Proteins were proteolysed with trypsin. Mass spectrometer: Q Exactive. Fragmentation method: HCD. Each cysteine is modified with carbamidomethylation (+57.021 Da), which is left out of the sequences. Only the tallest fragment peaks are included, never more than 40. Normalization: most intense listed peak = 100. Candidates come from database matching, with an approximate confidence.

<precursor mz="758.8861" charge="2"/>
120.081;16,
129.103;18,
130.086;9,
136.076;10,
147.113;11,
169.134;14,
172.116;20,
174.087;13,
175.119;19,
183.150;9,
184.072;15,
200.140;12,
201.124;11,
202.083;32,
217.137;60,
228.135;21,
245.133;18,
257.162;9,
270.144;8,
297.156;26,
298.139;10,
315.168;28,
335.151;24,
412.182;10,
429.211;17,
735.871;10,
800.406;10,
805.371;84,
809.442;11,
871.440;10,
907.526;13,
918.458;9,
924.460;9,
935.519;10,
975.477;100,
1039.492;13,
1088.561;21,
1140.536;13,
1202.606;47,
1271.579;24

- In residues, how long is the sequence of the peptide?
  13 residues in total.

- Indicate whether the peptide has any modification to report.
  Negative.

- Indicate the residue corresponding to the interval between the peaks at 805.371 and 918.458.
  Delta = 113.087; match: leucine or isoleucine (L/I) (residue mass 113.084).

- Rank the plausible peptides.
  NSINIGLPIMECR, probability 99%

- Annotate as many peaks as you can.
  - 175.119: y1+ +R
- 335.151: y2+ +C
- 805.371: y6+
- 918.458: y7+ +L
- 975.477: y8+ +G
- 1088.561: y9+ +I
- 1202.606: y10+ +N
- 202.083: b2+ +NS
- 315.168: b3+ +I
- 429.211: b4+ +N
- 184.072: b2-H2O+
- 297.156: b3-H2O+
- 298.139: b3-NH3+
- 412.182: b4-NH3+
- 174.087: a2+
- 200.140: int IN-CO
- 201.124: int SI
- 217.137: int IM-CO
- 228.135: int IN
- 245.133: int IM